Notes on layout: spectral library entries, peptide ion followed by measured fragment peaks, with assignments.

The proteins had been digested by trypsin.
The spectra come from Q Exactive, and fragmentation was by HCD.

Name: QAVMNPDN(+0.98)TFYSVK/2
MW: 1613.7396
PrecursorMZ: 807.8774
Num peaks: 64
120.081 18 Imm-F
129.102 24 y1-H2O+
136.075 19 Imm-Y
147.112 17 y1+
172.107 10 a2+
175.118 30
183.112 22
200.102 23 b2+
200.139 41
211.107 13
216.097 10
228.133 27
229.117 15
230.149 18
258.144 20
261.126 21
282.144 10 b3-NH3+
285.155 15
287.138 11
299.171 33 b3+
305.148 15
310.176 13
329.192 11
339.200 24
345.221 12
366.212 10
367.196 14
374.209 48
384.225 11
459.297 11
468.245 18
474.267 15
487.292 17
603.306 25
644.788 43
657.288 16
675.342 11
716.394 14
723.333 13
744.396 22 y6+
756.389 10
787.427 30
790.413 17
798.916 100
811.386 10
852.377 12
859.418 18 y7+
910.446 12
915.486 24
965.466 10
1043.551 17
1071.496 61 y9+
1078.420 13
1130.575 44
1185.540 18 y10+
1231.621 64
1261.600 21
1288.570 55
1309.599 11
1310.596 15
1313.560 12
1316.576 16 y11+
1360.663 13
1387.712 43
Certainty: 0.98